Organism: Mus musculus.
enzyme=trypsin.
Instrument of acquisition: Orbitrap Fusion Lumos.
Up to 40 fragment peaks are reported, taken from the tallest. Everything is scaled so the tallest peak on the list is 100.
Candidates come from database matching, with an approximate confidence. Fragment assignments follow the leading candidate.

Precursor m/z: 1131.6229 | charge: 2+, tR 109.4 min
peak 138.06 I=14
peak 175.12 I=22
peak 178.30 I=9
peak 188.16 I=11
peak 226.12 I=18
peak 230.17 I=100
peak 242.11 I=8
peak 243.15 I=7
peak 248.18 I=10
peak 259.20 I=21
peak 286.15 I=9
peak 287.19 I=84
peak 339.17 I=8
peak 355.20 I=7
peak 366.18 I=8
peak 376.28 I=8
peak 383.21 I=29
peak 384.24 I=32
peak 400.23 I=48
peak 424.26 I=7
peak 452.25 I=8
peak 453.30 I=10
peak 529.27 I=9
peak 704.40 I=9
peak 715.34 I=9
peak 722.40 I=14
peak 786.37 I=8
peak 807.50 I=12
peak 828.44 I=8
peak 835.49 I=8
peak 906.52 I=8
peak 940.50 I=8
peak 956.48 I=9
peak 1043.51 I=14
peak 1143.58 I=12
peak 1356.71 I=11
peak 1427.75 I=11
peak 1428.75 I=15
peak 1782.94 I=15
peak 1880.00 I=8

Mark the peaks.
175.12 → y(1) +R
400.23 → y(3) +PQ
529.27 → y(4) +E
715.34 → y(6) +GE
786.37 → y(7) +A
956.48 → y(9) +GI
1043.51 → y(10) +S
1356.71 → y(13) +TLV
1427.75 → y(14) +A
287.19 → b(1) +[TMT6plex]-G
384.24 → b(2) +P
722.40 → b(6)
835.49 → b(7) +I
906.52 → b(8) +A
286.15 → y(2)-NH3
383.21 → y(3)-NH3
704.40 → b(6)-H2O
259.20 → a(1)
453.30 → a(3)
807.50 → a(7)
226.12 → internal PQ
242.11 → internal PSG
339.17 → internal PPSG
355.20 → internal PSGI
452.25 → internal PPSGI
230.17 → whole tag
1428.75 → y(14) isotope

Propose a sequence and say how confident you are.
[TMT6plex]-GPPPSGIATLVSGIAGEEPQR (near certain, 99%)